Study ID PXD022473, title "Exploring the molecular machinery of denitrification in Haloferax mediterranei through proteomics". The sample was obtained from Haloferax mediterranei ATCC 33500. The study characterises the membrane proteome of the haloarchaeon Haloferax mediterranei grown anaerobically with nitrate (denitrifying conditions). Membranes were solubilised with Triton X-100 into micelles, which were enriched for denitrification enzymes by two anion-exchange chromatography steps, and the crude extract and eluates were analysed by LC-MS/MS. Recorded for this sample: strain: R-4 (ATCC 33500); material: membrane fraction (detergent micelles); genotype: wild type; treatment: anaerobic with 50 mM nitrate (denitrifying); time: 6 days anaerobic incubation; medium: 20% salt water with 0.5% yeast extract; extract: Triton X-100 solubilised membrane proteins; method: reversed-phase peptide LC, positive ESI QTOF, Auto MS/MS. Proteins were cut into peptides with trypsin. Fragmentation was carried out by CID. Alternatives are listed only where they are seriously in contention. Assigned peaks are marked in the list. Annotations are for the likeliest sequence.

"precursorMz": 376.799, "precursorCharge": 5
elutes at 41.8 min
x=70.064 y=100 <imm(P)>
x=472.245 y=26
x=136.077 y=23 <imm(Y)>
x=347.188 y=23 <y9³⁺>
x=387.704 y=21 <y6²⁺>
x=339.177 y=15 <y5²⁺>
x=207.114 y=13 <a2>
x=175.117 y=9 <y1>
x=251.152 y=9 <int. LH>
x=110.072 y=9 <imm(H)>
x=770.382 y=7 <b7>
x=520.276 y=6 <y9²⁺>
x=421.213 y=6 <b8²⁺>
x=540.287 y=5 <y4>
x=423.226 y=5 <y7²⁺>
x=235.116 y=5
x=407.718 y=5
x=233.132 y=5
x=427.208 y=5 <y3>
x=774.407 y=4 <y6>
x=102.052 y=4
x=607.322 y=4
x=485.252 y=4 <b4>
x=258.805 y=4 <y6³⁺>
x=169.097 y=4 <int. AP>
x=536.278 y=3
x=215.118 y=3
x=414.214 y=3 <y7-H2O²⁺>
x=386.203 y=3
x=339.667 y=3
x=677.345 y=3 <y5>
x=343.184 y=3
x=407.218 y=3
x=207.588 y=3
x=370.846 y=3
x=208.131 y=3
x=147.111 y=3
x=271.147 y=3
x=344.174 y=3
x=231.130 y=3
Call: AYLHEVGAPPAPHLHDR (near certain)
Modified residues: none | Chemical formula: C85H126N26O23 | Calculated mass: 1878.9489 Da | Matched intensity: 77% | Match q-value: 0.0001 | Order not fixed by the main ion series: A1-H4, E5-G7, H15-D16